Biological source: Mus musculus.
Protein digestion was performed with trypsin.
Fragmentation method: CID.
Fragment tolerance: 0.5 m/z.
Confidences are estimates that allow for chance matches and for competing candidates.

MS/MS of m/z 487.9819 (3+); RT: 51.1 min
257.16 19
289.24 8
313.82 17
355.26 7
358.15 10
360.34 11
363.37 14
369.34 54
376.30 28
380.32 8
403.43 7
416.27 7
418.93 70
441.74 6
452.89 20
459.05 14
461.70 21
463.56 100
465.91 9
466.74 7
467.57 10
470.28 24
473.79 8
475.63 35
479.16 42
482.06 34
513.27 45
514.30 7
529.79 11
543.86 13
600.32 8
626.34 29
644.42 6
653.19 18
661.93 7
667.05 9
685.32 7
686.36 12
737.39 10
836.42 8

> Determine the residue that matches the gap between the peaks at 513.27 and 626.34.
Measured gap 113.07 versus residue mass 113.08: a match to leucine or isoleucine (L/I).

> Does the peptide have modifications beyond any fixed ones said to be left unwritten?
Yes, report a TMT 6/10/11-plex tag on the N-terminus and a TMT 6/10/11-plex tag on K9.

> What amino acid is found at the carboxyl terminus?
K (lysine).

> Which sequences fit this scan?
#1 [TMT6plex]-LGIIVMMVK[TMT6plex] | 0.95

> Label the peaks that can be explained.
376.30: y1, 737.39: y4, 369.34: y4^2, 836.42: y5, 418.93: y5^2, 475.63: y6^2, 513.27: b3, 626.34: b4, 313.82: b4^2, 363.37: b5^2, 543.86: b8^2, 358.15: y1-H2O, 482.06: precursor-H2O^3, 514.30: b3 isotope

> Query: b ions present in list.
b3, b4, b5 and b8.

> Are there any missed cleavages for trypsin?
No missed cleavages.

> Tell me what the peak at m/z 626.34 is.
The ion b4 gives the peak at m/z 626.34; it corresponds to the first 4 residues (LGII), charge 1+.

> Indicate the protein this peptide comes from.
Protein dispatched homolog 2 (Disp2, Q8CIP5), residues 1043 to 1051.